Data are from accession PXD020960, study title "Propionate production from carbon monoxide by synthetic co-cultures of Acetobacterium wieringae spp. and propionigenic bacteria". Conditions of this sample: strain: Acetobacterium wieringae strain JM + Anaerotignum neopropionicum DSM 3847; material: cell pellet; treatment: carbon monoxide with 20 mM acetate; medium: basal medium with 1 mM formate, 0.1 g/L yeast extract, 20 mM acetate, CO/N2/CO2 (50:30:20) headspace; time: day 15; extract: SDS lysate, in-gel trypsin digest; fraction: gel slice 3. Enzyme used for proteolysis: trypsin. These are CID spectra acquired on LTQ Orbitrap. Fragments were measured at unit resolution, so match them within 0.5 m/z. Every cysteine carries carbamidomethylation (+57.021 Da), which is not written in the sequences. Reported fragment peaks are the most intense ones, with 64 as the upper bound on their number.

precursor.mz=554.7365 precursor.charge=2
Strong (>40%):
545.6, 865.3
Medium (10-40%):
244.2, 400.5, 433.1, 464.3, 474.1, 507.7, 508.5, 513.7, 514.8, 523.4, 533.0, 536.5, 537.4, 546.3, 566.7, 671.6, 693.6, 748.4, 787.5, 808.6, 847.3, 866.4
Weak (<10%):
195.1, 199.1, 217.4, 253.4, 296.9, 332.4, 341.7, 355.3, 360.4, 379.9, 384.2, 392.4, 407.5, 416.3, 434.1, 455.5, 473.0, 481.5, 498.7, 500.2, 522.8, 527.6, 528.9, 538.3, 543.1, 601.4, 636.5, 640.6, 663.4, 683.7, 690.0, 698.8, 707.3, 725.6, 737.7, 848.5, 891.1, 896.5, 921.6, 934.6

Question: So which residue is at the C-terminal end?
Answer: Residue: arginine (R).

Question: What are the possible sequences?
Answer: GWGDGQWM(+15.99)R
Reliability: good
Could also be: -

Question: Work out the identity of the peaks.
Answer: 244.2 (b2); 416.3 (b4); 455.5 (b5-H2O); 508.5 (y3); 545.6 (parent-H2O++); 601.4 (b6); 636.5 (y4); 693.6 (y5); 787.5 (b7); 808.6 (y6); 865.3 (y7); 866.4 (y7 isotope); 934.6 (b8)

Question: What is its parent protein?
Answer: Flavodoxin (CLNEO_22200, A0A136WCU3, Anaerotignum neopropionicum), residues 87 to 95.

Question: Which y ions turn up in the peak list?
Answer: y3, y4, y5, y6 and y7.

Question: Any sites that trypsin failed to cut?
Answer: Zero missed sites.

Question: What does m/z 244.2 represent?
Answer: Peak m/z 244.2 -> b2: the first 2 residues (GW), charge 1+.